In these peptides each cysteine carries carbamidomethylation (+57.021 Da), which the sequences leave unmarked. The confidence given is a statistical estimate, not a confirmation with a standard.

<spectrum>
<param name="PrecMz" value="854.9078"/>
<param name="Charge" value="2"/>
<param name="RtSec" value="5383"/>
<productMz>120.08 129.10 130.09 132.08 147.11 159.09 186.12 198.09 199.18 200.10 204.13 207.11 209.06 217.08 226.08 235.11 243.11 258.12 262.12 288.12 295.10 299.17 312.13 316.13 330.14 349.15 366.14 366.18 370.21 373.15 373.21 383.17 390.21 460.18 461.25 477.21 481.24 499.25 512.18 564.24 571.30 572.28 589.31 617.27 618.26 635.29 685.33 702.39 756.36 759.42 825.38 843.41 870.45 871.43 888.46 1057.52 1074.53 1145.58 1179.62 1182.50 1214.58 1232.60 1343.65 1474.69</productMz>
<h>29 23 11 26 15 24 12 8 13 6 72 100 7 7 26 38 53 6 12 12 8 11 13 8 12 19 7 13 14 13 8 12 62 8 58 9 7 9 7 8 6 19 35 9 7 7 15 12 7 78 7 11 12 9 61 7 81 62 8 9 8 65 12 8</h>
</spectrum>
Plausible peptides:
1. SFNQSAWEGLQAWGK: very high, 99%
Modified residues: none
Calculated mass: 1707.8005 Da
Error: +0.3 ppm
Explained intensity: 82%
Order not shown by the fragments: S1-F2
Ion assignments:
  120.08 imm F
  129.10 y1-H2O
  130.09 y1-NH3
  147.11 y1
  159.09 imm W
  186.12 y2-H2O
  200.10 int. QA
  204.13 y2
  207.11 a2
  235.11 b2
  243.11 int. NQ
  258.12 int. AW
  262.12 int. FN
  299.17 int. GLQ
  312.13 int. NQS-H2O
  316.13 int. WE
  330.14 int. NQS
  349.15 b3
  370.21 int. GLQA
  373.15 int. WEG
  390.21 y3
  460.18 b4-NH3
  461.25 y4
  477.21 b4
  564.24 b5
  572.28 y5-NH3
  589.31 y5
  617.27 b6-H2O
  618.26 b6-NH3
  702.39 y6
  759.42 y7
  870.45 y8-H2O
  871.43 y8-NH3
  888.46 y8
  1074.53 y9
  1145.58 y10
  1214.58 y11-H2O
  1232.60 y11
  1343.65 y12-NH3
  1474.69 y13

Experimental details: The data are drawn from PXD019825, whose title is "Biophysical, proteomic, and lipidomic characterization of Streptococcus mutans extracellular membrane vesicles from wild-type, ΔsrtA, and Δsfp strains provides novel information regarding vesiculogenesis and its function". The sample under study is from Streptococcus mutans serotype C. Conditions of this sample: material: cytoplasmic membrane; medium: Terleckyj defined medium; genotype: sfp deletion. Proteolysis was carried out with trypsin. MS used: Q Exactive HF.